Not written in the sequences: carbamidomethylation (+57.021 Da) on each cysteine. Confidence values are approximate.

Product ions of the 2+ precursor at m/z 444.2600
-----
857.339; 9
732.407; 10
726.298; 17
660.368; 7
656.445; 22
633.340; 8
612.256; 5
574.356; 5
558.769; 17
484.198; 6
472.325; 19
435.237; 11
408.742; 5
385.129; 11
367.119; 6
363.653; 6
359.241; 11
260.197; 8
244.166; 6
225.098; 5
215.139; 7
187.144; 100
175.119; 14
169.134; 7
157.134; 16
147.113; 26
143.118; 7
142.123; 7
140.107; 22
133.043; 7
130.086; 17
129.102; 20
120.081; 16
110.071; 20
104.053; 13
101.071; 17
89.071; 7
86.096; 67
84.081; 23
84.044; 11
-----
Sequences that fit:
1. ACK[Propionyl]LAIR 0.75
Assigned peaks:
| m/z | ion |
|---|---|
| 175.119 | y1 |
| 359.241 | y3 |
| 472.325 | y4 |
| 656.445 | y5 |
| 408.742 | y6^2 |
| 86.096 | imm. L/I |
| 133.043 | imm. C(cam) |

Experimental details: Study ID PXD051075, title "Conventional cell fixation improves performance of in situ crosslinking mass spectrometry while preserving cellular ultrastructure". The study covers Escherichia coli and Homo sapiens. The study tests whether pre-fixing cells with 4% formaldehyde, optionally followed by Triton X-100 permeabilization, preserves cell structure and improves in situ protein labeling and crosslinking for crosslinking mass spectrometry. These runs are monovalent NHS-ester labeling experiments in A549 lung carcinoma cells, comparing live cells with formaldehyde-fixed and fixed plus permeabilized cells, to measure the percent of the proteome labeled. The sample: strain: A549; material: cells; treatment: 4% formaldehyde fixation; dose: 1 mM labeling reagent; time: 30 min labeling; medium: Ham's F-12K with 10% FBS. Protease for the digest: trypsin. Fragmentation: HCD; instrument: Orbitrap Eclipse.